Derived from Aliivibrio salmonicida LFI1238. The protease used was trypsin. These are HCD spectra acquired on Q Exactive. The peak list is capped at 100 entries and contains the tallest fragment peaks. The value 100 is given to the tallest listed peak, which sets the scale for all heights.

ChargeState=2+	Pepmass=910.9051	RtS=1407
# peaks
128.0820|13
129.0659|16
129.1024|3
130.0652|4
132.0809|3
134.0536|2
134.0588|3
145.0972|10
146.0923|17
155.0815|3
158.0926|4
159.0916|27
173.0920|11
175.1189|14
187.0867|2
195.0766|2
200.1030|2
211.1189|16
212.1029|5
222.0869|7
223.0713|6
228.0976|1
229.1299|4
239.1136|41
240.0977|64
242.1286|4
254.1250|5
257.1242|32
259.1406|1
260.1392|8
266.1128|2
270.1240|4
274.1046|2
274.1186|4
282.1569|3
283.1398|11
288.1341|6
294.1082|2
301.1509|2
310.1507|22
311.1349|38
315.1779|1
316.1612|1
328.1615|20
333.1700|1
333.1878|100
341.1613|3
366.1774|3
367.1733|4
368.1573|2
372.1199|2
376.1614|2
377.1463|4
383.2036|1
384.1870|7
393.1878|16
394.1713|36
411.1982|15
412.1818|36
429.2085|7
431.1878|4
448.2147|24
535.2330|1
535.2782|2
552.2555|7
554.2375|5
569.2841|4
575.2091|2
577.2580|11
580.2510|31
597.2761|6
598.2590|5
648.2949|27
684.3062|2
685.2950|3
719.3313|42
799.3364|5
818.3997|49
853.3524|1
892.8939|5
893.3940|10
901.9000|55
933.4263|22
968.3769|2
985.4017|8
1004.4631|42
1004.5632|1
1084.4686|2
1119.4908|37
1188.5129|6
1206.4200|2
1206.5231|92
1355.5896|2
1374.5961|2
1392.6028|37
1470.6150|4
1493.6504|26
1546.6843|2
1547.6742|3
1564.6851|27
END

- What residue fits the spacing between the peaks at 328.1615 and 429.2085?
  The residue mass of threonine (T) is 101.0477, which matches the gap of 101.0470.

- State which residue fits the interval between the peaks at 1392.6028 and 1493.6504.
  The gap amounts to 101.0476; the matching residue is threonine (T) at residue mass 101.0477.

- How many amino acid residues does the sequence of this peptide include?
  It contains 17 residues.

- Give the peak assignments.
  175.1189 -> y1+ +R | 333.1878 -> y3+ +GT | 448.2147 -> y4+ +D | 577.2580 -> y5+ +E | 648.2949 -> y6+ +A | 719.3313 -> y7+ +A | 818.3997 -> y8+ +V | 933.4263 -> y9+ +D | 1004.4631 -> y10+ +A | 1119.4908 -> y11+ +D | 1206.5231 -> y12+ +S | 1392.6028 -> y13+ +W | 1493.6504 -> y14+ +T | 1564.6851 -> y15+ +A | 257.1242 -> b2+ +QQ | 328.1615 -> b3+ +A | 429.2085 -> b4+ +T | 158.0926 -> y1-NH3+ | 259.1406 -> y2-NH3+ | 315.1779 -> y3-H2O+ | 316.1612 -> y3-NH3+ | 431.1878 -> y4-NH3+ | 1188.5129 -> y12-H2O+ | 1374.5961 -> y13-H2O+ | 1546.6843 -> y15-H2O+ | 239.1136 -> b2-H2O+ | 240.0977 -> b2-NH3+ | 310.1507 -> b3-H2O+ | 311.1349 -> b3-NH3+ | 411.1982 -> b4-H2O+ | 412.1818 -> b4-NH3+ | 597.2761 -> b5-H2O+ | 598.2590 -> b5-NH3+ | 684.3062 -> b6-H2O+ | 685.2950 -> b6-NH3+ | 799.3364 -> b7-H2O+ | 985.4017 -> b9-H2O+ | 1084.4686 -> b10-H2O+ | 1355.5896 -> b13-H2O+ | 1470.6150 -> b14-H2O+ | 229.1299 -> a2+ | 901.9000 -> precursor-H2O++ | 145.0972 -> int. AT-CO | 155.0815 -> int. AT-H2O | 173.0920 -> int. AT | 200.1030 -> int. QA | 260.1392 -> int. TW-CO | 270.1240 -> int. TW-H2O | 274.1046 -> int. SDA | 274.1186 -> int. WS | 283.1398 -> int. QAT-H2O | 288.1341 -> int. TW | 301.1509 -> int. QAT | 159.0916 -> immonium W

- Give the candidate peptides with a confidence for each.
  * QQATWSDADVAAEDGTR [confident]

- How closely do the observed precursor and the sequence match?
  Theoretical m/z 910.9059; mass error -0.9 ppm.

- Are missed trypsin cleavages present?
  No site was missed.

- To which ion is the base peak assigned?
  mz=333.1878; ion=y3+; description=the last 3 residues (GTR), charge 1+

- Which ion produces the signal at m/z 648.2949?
  m/z 648.2949, ion y6+, the last 6 residues (AEDGTR), charge 1+.